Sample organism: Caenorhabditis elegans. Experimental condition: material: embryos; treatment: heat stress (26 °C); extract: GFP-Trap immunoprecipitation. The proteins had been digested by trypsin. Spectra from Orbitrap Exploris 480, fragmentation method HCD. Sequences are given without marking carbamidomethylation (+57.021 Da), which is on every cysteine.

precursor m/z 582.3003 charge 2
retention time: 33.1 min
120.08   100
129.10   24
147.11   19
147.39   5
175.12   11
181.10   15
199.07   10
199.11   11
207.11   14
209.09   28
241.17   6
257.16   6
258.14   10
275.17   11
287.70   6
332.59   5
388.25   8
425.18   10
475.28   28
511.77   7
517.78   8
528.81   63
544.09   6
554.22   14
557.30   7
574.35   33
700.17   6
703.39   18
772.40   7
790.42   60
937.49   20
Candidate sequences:
1) EPFSEVSLQK (prob. 99%)
PTMs: none
Bond coverage: 9 of 9
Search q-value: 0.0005
Protein's organism: Caenorhabditis elegans
Stretches of unproven order: none
Assigned peaks:
120.08: imm(F)
790.42: y7
574.35: y5
475.28: y4
209.09: b2-H2O
129.10: y1-H2O
937.49: y8
147.11: y1
703.39: y6
275.17: y2
199.11: a2
258.14: y2-NH3
388.25: y3
517.78: y9(2+)
257.16: y2-H2O